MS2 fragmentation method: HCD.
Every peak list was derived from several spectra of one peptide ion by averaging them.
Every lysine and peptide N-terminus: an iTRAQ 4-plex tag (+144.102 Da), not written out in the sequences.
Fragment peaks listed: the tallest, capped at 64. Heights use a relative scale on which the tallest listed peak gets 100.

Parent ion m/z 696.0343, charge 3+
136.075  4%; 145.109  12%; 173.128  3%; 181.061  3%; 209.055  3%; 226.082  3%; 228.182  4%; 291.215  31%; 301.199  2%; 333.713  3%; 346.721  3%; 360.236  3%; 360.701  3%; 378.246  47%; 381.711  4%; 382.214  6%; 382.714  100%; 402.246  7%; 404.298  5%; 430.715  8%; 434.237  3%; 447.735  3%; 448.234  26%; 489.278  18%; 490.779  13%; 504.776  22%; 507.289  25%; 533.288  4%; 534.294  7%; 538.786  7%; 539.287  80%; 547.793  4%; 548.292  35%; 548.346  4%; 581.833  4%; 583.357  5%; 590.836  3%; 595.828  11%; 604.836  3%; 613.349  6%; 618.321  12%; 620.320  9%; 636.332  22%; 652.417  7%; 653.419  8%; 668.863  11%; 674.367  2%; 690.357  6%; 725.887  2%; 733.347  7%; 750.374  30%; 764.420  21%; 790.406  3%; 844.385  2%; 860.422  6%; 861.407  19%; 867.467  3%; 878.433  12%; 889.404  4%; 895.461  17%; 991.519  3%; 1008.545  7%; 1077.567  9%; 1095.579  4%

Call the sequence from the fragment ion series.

The uncharged mass of the precursor at m/z 696.0343 (3+) is 2085.081 Da.

y series | from C-terminus | start H2O + H+ (19.018):
y1 291.215: +272.197 = K(+144.10)
y2 378.246: +87.031 = S
y3 507.289: +129.043 = E
y4 636.332: +129.043 = E
y5 750.374: +114.042 = N
y6 878.433: +128.059 = Q
y7 991.519: +113.086 = L/I
Spacing between the final y ion and MH+: 1094.57 = unidentified residues

b series, reading in from the N-terminus, initial value a proton (1.007):
b2 548.346: +547.339 = a gap that could be K(+144.10) + M, after taking off the terminal +144.10
b4 764.420: +216.074 = a gap that could be C + L/I, or D + T, or E + S
b5 895.461: +131.041 = M
b6 1008.545: +113.084 = L/I
b7 1095.579: +87.034 = S

That gives [547.339 Da][216.074 Da]MLSLQNEESK; these steps do not settle the rest. Leu and Ile weigh the same, so both are written L.

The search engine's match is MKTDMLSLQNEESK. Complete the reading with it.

Gap 547.339 -> (+144.10)-MK(+144.10) (547.340)
Gap 216.074 -> TD (216.075)
Total: 2085.081 Da calculated, 2085.081 Da from the precursor.

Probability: 99%
Peak labels:
- 145.109: intact tag
- 291.215: y1
- 360.236: y2-H2O
- 378.246: y2
- 382.714: b4²⁺
- 430.715: y6-H2O²⁺
- 448.234: b5²⁺
- 489.278: y3-H2O
- 504.776: b6²⁺
- 507.289: y3
- 539.287: b7-H2O²⁺
- 548.292: b7²⁺
- 548.346: b2
- 595.828: b8-H2O²⁺
- 604.836: b8²⁺
- 618.321: y4-H2O
- 620.320: KTDM internal
- 636.332: y4
- 668.863: b9²⁺
- 690.357: precursor-NH3³⁺
- 725.887: b10²⁺
- 733.347: y5-NH3
- 750.374: y5
- 764.420: b4
- 790.406: b11²⁺
- 860.422: y6-H2O
- 861.407: y6-NH3
- 867.467: a5
- 878.433: y6
- 895.461: b5
- 991.519: y7
- 1008.545: b6
- 1077.567: b7-H2O
- 1095.579: b7